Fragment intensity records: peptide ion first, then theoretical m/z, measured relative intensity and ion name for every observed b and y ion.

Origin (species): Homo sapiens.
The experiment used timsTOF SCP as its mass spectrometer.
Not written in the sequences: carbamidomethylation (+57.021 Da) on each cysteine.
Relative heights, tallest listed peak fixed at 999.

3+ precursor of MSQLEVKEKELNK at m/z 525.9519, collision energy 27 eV
  (347.138,481) (b3)
  (494.295,999) (y8(2+))
  (503.282,467) (y4)
  (615.359,495) (y10(2+))
  (631.377,297) (y5)
  (722.904,994) (y12(2+))
  (760.420,259) (y6)
  (888.515,316) (y7)

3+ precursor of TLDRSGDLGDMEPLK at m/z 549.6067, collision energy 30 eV
  (260.197,300) (y2)
  (357.250,270) (y3)
  (373.177,307) (b7(2+))
  (395.194,329) (y7(2+))
  (429.719,278) (b8(2+))
  (486.292,326) (y4)
  (509.250,178) (y9(2+))
  (515.744,252) (b10(2+))
  (573.299,217) (b5)
  (617.333,315) (y5)
  (630.321,148) (b6)
  (659.327,262) (y12(2+))
  (716.840,461) (y13(2+))
  (732.360,342) (y6)
  (745.348,999) (b7)
  (773.383,395) (y14(2+))
  (789.381,530) (y7)
  (858.432,215) (b8)
  (902.465,140) (y8)
  (915.453,188) (b9)
  (1030.480,193) (b10)
  (1161.521,135) (b11)
  (1290.563,125) (b12)

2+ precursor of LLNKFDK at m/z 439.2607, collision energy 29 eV
  (341.218,318) (b3)
  (409.208,999) (y3)
  (469.313,280) (b4)
  (537.303,779) (y4)
  (616.382,587) (b5)
  (651.346,362) (y5)
  (731.409,318) (b6)
  (764.430,790) (y6)

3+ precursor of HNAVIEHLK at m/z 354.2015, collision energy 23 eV
  (252.109,401) (b2)
  (323.146,524) (b3)
  (397.256,999) (y3)
  (401.204,635) (b7(2+))
  (422.215,777) (b4)
  (526.298,314) (y4)
  (535.299,555) (b5)
  (639.382,808) (y5)
  (664.341,604) (b6)
  (738.451,530) (y6)

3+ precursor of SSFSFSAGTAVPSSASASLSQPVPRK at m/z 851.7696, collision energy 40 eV
  (322.140,484) (b3)
  (400.267,835) (y3)
  (409.172,819) (b4)
  (556.240,437) (b5)
  (596.388,718) (y5)
  (620.854,539) (y12(2+))
  (643.272,304) (b6)
  (714.309,617) (b7)
  (724.446,531) (y6)
  (756.412,991) (y15(2+))
  (771.331,656) (b8)
  (805.947,632) (y16(2+))
  (811.478,617) (y7)
  (841.465,999) (y17(2+))
  (872.378,195) (b9)
  (891.989,585) (y18(2+))
  (920.500,773) (y19(2+))
  (924.562,562) (y8)
  (943.416,375) (b10)
  (956.018,554) (y20(2+))
  (999.534,390) (y21(2+))
  (1011.595,562) (y9)
  (1073.069,710) (y22(2+))
  (1082.632,570) (y10)
  (1116.585,773) (y23(2+))
  (1139.537,968) (b12)
  (1169.664,172) (y11)
  (1190.119,648) (y24(2+))

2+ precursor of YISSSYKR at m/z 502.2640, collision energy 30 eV
  (277.155,495) (b2)
  (303.214,471) (y2)
  (466.277,629) (y3)
  (553.309,503) (y4)
  (640.341,85) (y5)
  (701.314,329) (b6)
  (727.373,999) (y6)
  (840.457,203) (y7)

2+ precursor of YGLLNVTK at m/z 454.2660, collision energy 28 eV
  (221.092,333) (b2)
  (248.160,520) (y2)
  (347.229,502) (y3)
  (447.260,391) (b4)
  (461.272,730) (y4)
  (574.356,502) (y5)
  (687.440,461) (y6)
  (744.461,999) (y7)

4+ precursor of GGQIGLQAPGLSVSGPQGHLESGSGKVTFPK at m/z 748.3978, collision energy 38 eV
  (243.109,295) (b3)
  (244.166,240) (y2)
  (356.193,539) (b4)
  (391.234,290) (y3)
  (413.214,999) (b5)
  (432.253,170) (y8(2+))
  (492.282,360) (y4)
  (526.298,455) (b6)
  (591.350,320) (y5)
  (625.343,624) (y12(2+))
  (654.357,320) (b7)
  (725.394,435) (b8)
  (776.466,115) (y7)
  (834.939,470) (y16(2+))
  (863.450,370) (y17(2+))
  (863.499,90) (y8)
  (879.468,345) (b10)
  (906.966,619) (y18(2+))
  (920.520,250) (y9)
  (956.500,230) (y19(2+))
  (1000.016,360) (y20(2+))
  (1079.584,280) (b12)
  (1085.069,385) (y22(2+))
  (1133.595,430) (y23(2+))
  (1249.679,400) (y12)

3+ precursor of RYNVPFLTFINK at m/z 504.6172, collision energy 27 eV
  (434.215,626) (b3)
  (533.283,999) (b4)
  (622.356,483) (y5)
  (683.369,99) (b11(2+))
  (777.404,692) (b6)

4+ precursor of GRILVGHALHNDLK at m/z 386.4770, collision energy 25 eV
  (327.214,720) (b3)
  (367.227,385) (b7(2+))
  (440.298,999) (b4)
  (459.288,521) (b9(2+))
  (539.366,521) (b5)
  (584.839,578) (b11(2+))
  (596.388,293) (b6)
  (626.326,592) (y5)
  (739.410,699) (y6)
  (810.447,749) (y7)
  (917.568,799) (b9)

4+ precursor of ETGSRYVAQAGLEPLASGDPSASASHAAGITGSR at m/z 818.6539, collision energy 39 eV
  (319.172,894) (y3)
  (420.220,605) (y4)
  (533.304,63) (y5)
  (557.784,999) (y12(2+))
  (560.773,654) (b11(2+))
  (617.315,464) (b12(2+))
  (661.363,471) (y7)
  (681.836,267) (b13(2+))
  (685.345,514) (y15(2+))
  (771.369,619) (y17(2+))
  (850.403,950) (y19(2+))
  (864.421,310) (b8)
  (955.472,450) (y21(2+))
  (992.480,91) (b9)
  (1063.517,302) (b10)
  (1362.665,464) (b13)

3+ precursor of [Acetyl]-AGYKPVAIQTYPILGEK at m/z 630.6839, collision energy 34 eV
  (328.703,917) (y6(2+))
  (333.177,356) (y3)
  (421.742,985) (b8(2+))
  (446.261,780) (y4)
  (559.287,814) (b5)
  (656.398,999) (y6)
  (658.356,486) (b6)
  (729.393,650) (b7)
  (819.461,445) (y7)
  (842.477,431) (b8)
  (970.536,280) (b9)

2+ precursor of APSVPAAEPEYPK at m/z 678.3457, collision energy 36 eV
  (244.166,730) (y2)
  (256.129,530) (b3)
  (355.198,777) (b4)
  (407.229,226) (y3)
  (452.250,265) (b5)
  (523.287,150) (b6)
  (536.271,283) (y4)
  (594.325,294) (b7)
  (633.324,852) (y5)
  (723.367,351) (b8)
  (762.367,222) (y6)
  (833.404,483) (y7)
  (904.441,387) (y8)
  (949.463,147) (b10)
  (1001.494,999) (y9)
  (1100.562,200) (y10)
  (1187.594,229) (y11)

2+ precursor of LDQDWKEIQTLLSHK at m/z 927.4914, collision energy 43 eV
  (284.172,999) (y2)
  (357.177,666) (b3)
  (472.204,634) (b4)
  (484.288,587) (y4)
  (597.372,571) (y5)
  (698.420,880) (y6)
  (786.378,595) (b6)
  (915.421,246) (b7)
  (1028.505,230) (b8)
  (1068.605,444) (y9)